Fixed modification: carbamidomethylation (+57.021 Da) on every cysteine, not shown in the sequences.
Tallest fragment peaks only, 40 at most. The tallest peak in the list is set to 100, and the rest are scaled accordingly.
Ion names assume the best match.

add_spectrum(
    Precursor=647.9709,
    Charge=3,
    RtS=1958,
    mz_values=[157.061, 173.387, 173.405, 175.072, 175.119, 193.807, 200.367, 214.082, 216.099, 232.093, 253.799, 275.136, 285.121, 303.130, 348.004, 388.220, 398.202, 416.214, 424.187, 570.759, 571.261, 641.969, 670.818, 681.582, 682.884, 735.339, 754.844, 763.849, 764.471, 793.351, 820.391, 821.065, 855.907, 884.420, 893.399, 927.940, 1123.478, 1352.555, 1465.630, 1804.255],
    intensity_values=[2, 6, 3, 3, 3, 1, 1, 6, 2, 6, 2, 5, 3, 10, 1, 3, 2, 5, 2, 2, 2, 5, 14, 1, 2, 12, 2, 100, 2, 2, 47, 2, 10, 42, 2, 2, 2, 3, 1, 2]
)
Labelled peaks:
mz,ion
157.061,b2-H2O
175.072,b2
175.119,y1
214.082,b3-H2O
216.099,int(SGA)
232.093,b3
275.136,a4
285.121,b4-H2O
303.130,b4
388.220,a5
398.202,b5-H2O
416.214,b5
570.759,y9²⁺
571.261,y9²⁺ 13C
641.969,p-H2O³⁺
670.818,y11²⁺
735.339,y12²⁺
754.844,y13-H2O²⁺
763.849,y13²⁺
820.391,y14²⁺
855.907,y15²⁺
884.420,y16²⁺
927.940,y17²⁺
1123.478,y9-NH3
Proposed sequence: SSGALGESLAAMEQ(deam)YRDR [85%] / something else [15%]
Modified residues: deamidation on Q14
Precursor mass error: +0.5 ppm
Bonds covered: 9 of 17
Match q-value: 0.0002
Residues whose order the peaks leave open: S8-L9, A10-D17

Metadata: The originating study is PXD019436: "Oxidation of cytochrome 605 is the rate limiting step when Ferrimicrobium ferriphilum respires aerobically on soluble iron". Source organism: Ferrimicrobium acidiphilum DSM 19497. Conditions of this sample: run type: fraction series; strain: DSM 19497; material: cells; fraction: basic reverse phase fraction 07. Digested with trypsin. Instrument: Orbitrap Fusion, HCD.